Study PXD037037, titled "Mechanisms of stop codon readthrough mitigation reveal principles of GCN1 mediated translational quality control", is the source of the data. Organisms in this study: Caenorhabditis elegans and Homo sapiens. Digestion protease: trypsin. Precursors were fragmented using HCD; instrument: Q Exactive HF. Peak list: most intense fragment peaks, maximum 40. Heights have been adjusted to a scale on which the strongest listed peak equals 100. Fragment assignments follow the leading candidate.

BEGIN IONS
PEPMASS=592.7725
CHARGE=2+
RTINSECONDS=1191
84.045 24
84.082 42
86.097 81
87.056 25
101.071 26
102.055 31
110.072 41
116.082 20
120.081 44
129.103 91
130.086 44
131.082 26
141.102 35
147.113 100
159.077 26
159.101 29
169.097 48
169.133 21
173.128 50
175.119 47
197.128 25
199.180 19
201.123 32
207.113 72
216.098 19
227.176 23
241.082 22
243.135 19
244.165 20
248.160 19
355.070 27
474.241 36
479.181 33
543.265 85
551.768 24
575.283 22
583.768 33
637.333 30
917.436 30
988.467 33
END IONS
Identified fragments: y1 147.113 | y7 637.333 | b2 216.098 | y1-H2O 129.103 | y1-NH3 130.086 | a1 101.071 | precursor-H2O^2+ 583.768 | immonium Q-NH3 84.045 | immonium K-NH3 84.082 | immonium F 120.081
Likeliest peptide: QSGM(ox)QGGTAGFK, probability 90%
Chemical formula: C48H77N15O18S; Theoretical neutral mass: 1183.5292 Da; Mass error: +1.1 ppm; Matched intensity: 31%; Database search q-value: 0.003; Species: Caenorhabditis elegans; Residues the ladder does not order: Q1-S2, G3-Q5, G6-F11